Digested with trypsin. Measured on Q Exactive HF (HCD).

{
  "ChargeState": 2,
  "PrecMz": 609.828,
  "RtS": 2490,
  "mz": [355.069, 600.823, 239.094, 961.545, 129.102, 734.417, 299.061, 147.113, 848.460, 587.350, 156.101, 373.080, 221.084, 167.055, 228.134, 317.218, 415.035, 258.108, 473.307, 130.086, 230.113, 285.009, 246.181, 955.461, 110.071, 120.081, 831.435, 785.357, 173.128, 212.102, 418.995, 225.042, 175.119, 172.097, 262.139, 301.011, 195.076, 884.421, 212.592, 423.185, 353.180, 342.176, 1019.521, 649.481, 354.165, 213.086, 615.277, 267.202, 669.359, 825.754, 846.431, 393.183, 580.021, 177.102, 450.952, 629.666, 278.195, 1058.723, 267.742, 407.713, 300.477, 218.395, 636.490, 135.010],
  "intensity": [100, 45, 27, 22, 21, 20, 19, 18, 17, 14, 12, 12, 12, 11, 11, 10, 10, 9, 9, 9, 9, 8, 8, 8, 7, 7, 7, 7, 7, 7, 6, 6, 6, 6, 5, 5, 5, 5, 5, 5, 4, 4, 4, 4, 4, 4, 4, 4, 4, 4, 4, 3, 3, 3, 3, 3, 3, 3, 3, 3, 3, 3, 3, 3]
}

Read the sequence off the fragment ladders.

Precursor record: m/z 609.828 | charge 2+ | neutral mass 1217.641 Da.

For the y series, read from the C-terminus and start from water plus a proton (19.018):
y1 147.113: +128.095 = K
y2 246.181: +99.068 = V
y3 317.218: +71.037 = A
y 473.307: +156.089 = a gap that fits R, or G + V (order open)
y 587.350: +114.043 = N
y 734.417: +147.067 = F
y 848.460: +114.043 = N
y 961.545: +113.085 = L/I
Remainder from the last y ion to MH+: 257.10 = a gap that fits A + W, or E + Q (order open)

These steps get as far as (257.10 Da)LNFN(156.089 Da)AVK, leaving the gaps open. L is written for L/I.

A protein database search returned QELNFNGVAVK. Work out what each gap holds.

257.10 = QE (calculated 257.101)
156.089 = GV (calculated 156.090)
Total: 1217.640 Da calculated, 1217.641 Da from the precursor.

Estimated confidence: firm
Ions assigned:
immonium F: 120.081
y1-H2O: 129.102
y1-NH3: 130.086
y1: 147.113
GVA internal: 228.134
a2: 230.113
y2: 246.181
b2: 258.108
y3: 317.218
NGVA internal: 342.176
b3-H2O: 353.180
b3-NH3: 354.165
y5: 473.307
y6: 587.350
precursor-H2O^2: 600.823
b5-NH3: 615.277
y7: 734.417
b7-H2O: 785.357
y8-NH3: 831.435
y8: 848.460
b8-H2O: 884.421
b9-H2O: 955.461
y9: 961.545